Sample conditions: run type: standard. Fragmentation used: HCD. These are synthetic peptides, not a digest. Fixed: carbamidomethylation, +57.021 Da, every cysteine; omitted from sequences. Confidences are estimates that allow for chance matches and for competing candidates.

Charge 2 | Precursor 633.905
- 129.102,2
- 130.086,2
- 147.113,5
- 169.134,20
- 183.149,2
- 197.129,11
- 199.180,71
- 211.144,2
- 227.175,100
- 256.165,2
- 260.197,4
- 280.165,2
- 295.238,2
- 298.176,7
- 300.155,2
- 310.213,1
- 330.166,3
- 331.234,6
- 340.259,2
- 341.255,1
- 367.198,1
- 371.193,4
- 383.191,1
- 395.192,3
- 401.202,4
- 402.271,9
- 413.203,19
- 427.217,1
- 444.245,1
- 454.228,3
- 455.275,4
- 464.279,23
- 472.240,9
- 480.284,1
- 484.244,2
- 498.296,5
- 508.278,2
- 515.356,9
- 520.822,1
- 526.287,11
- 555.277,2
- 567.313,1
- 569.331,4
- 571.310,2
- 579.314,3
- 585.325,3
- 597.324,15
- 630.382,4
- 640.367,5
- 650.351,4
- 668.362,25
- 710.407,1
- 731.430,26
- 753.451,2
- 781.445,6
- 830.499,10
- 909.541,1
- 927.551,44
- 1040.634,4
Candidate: ILIPVTDLAAIK (prob. 99%)
Modifications: none
Formula: C60H107N13O16
Matched intensity: 83%
Cleavages seen: 10 of 11
Observed mass: 1265.795 Da
Order not shown by the fragments: none
Peak annotations:
| m/z | ion |
|---|---|
| 227.175 | b2 |
| 199.180 | a2 |
| 927.551 | y9 |
| 731.430 | y7 |
| 464.279 | y9++ |
| 169.134 | int PV-CO |
| 413.203 | int PVTD |
| 597.324 | int PVTDLA |
| 197.129 | int PV |
| 526.287 | int PVTDL |
| 830.499 | y8 |
| 515.356 | y5 |
| 402.271 | y4 |
| 298.176 | int PVT |
| 331.234 | y3 |
| 147.113 | y1 |
| 401.202 | int TDLA |
| 630.382 | y6 |
| 1040.634 | y10 |
| 455.275 | y9-H2O++ |
| 371.193 | int DLAA |
| 260.197 | y2 |
| 330.166 | int TDL |
| 211.144 | int IP |
| 256.165 | int LAA |
| 300.155 | int DLA |
| 129.102 | y1-H2O |
| 280.165 | int PVT-H2O |
| 340.259 | b3 |
| 130.086 | y1-NH3 |
| 183.149 | int IP-CO |
| 520.822 | y10++ |
| 909.541 | y9-H2O |
| 310.213 | int IPV |